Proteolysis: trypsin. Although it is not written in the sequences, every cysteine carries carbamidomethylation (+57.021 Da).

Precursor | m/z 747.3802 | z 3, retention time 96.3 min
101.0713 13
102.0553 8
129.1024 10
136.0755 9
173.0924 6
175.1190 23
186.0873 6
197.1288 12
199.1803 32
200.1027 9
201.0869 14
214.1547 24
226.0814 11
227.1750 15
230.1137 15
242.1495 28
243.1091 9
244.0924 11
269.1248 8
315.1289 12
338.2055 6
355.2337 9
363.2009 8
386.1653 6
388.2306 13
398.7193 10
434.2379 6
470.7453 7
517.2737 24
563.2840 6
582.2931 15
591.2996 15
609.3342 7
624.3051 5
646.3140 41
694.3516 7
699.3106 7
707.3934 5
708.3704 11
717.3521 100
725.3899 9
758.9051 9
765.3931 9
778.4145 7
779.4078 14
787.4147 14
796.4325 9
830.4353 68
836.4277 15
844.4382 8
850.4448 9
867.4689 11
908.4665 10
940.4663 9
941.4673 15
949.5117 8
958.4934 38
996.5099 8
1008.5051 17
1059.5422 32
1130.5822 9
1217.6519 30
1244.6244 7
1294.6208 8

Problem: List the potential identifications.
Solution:
* QILQNQAAENATQLAEENVR [confident, 99%]

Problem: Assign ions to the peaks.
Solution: 175.1190: y1, 388.2306: y3, 517.2737: y4, 646.3140: y5, 717.3521: y6, 830.4353: y7, 958.4934: y8, 1059.5422: y9, 1130.5822: y10, 1244.6244: y11, 242.1495: b2, 355.2337: b3, 725.3899: b6, 796.4325: b7, 867.4689: b8, 996.5099: b9, 941.4673: y8-NH3, 470.7453: y8-H2O++, 338.2055: b3-NH3, 708.3704: b6-NH3, 778.4145: b7-H2O, 779.4078: b7-NH3, 850.4448: b8-NH3, 101.0713: a1, 214.1547: a2, 173.0924: internal AT, 186.0873: internal NA, 199.1803: internal IL-CO, 200.1027: internal QA, 201.0869: internal AE, 226.0814: internal EN-H2O, 227.1750: internal IL, 230.1137: internal TQ, 243.1091: internal QN, 244.0924: internal EN, 315.1289: internal AEN, 386.1653: internal AAEN, 102.0553: immonium E